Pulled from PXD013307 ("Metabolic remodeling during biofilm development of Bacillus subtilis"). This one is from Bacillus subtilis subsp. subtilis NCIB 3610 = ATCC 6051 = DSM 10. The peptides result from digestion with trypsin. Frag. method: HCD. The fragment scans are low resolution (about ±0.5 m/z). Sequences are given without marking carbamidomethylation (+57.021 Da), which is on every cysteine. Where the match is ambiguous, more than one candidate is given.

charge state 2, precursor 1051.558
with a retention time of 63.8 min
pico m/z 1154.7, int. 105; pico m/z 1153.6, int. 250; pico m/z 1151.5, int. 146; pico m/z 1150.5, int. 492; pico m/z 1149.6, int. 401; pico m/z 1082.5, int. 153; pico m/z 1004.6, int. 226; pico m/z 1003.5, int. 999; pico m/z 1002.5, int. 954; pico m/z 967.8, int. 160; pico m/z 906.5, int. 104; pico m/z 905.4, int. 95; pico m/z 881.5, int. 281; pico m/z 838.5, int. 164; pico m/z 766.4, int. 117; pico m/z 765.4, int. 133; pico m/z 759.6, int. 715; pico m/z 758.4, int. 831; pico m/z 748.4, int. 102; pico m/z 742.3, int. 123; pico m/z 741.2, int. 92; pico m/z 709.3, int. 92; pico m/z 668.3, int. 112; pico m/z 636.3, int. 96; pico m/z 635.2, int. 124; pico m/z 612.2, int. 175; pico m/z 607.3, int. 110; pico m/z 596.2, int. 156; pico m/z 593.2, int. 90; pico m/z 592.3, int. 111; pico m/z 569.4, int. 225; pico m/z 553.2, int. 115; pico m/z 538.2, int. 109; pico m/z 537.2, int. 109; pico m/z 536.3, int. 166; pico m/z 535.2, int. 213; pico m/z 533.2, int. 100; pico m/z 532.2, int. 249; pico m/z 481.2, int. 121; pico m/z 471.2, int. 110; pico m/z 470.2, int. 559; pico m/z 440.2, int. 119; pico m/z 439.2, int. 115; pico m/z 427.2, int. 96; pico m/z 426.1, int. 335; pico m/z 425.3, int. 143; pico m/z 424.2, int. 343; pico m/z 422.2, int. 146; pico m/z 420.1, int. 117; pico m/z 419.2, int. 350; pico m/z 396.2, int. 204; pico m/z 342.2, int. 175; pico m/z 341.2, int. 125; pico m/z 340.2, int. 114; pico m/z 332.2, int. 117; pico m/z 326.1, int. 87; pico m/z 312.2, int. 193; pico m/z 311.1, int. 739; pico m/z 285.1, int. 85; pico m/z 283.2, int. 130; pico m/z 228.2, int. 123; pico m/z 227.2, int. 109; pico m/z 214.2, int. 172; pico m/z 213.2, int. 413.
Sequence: LVEPVNLGMFPFPEISGQK
P(correct): 99%
Chemical formula: C98H152N22O27S
Calculated mass: 2101.0918 Da
Explained intensity: 30%
Bond coverage: 11 of 18
Protein: Uncharacterized ABC transporter extracellular-binding protein YurO (yurO, O32156)
Residues: 278-296
Taxon: Bacillus subtilis
Precursor neutral mass: 2101.101 Da
Order not shown by the fragments: L1-V2, V5-L7, G8-M9, P13-E14, G17-K19
Fragment assignments:
213.2	b2
332.2	y3
342.2	b3
419.2	y4
420.1	y4 13C
439.2	b4
532.2	y5
533.2	y5 13C
748.4	b7-NH3
758.4	y7
765.4	b7
905.4	y8
1002.5	y9
1082.5	b10-H2O
1149.6	y10